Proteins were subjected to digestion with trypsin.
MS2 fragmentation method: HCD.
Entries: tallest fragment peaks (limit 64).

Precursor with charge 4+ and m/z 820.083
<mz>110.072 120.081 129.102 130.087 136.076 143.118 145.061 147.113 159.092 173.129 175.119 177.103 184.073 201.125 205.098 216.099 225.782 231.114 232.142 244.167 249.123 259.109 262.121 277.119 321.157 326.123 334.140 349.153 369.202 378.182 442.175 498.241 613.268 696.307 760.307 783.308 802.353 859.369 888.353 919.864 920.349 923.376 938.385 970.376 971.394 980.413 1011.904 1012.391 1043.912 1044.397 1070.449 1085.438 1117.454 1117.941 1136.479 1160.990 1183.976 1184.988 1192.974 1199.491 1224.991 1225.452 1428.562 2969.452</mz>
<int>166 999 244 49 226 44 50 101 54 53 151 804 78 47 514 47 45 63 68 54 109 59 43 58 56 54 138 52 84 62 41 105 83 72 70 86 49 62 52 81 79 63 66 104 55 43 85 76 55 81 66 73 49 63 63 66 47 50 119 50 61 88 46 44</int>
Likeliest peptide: GFEFGSGFGGTFM(+15.99)TGSEHNDEFYM(+15.99)DEHGR
Posterior probability: 90%
Intensity explained: 71%; Cleavages seen: 18 of 28
Explained peaks: H immonium (110.07) | F immonium (120.08) | Y immonium (136.08) | int GS (145.06) | y1+ (175.12) | a2+ (177.10) | b2+ (205.10) | int GGT (216.10) | int TF-H2O (231.11) | y2+ (232.14) | int TF (249.12) | int FE-H2O (259.11) | int GFG (262.12) | int FE (277.12) | b3+ (334.14) | int FGSG (349.15) | y3+ (369.20) | y4+ (498.24) | y5+ (613.27) | y6-CH4SO+ (696.31) | y6+ (760.31) | y12++ (783.31) | y7-CH4SO+ (859.37) | y15++ (919.86) | y7+ (923.38) | y16-CH4SO++ (938.39) | y16++ (970.38) | y17-CH4SO++ (1011.90) | y17++ (1043.91) | y8+ (1070.45) | y18-CH4SO++ (1085.44) | y18++ (1117.45) | y9+ (1199.49) | y21++ (1224.99) | y11+ (1428.56)